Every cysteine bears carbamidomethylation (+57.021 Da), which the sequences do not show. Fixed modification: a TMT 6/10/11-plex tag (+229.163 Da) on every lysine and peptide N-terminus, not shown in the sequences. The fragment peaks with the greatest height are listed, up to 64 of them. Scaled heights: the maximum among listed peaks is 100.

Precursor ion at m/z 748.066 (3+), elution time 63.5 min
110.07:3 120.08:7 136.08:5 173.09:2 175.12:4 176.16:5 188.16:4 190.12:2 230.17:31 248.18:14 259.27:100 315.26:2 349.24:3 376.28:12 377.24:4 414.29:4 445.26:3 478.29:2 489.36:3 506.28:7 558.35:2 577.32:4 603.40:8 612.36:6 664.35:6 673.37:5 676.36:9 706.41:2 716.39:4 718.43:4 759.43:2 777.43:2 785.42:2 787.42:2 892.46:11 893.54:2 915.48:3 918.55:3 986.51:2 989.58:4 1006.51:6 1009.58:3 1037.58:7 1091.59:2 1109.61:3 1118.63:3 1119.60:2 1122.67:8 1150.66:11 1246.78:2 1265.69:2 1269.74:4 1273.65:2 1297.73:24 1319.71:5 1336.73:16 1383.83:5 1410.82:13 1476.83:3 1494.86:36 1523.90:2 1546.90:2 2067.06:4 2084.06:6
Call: TNIDGGQAFSEFVKDR, 0.90
PTMs: only the fixed ones
Elemental formula: C93[13C]8H158N24[15N]2O31
Source protein: Surfactin synthase subunit 1 (srfAA, P27206)
Taxon: Bacillus subtilis
Ions assigned: 175.12 y1 | 893.54 y5 | 1109.61 y7 | 785.42 y12^2+ | 445.26 b2 | 558.35 b3 | 673.37 b4 | 787.42 b6 | 915.48 b7 | 986.51 b8 | 759.43 a6 | 120.08 imm F | 230.17 cleaved tag

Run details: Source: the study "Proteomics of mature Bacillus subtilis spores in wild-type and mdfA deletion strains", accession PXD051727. Species sampled: Bacillus subtilis PY79. Digest: trypsin. The instrument in this experiment was Orbitrap Fusion.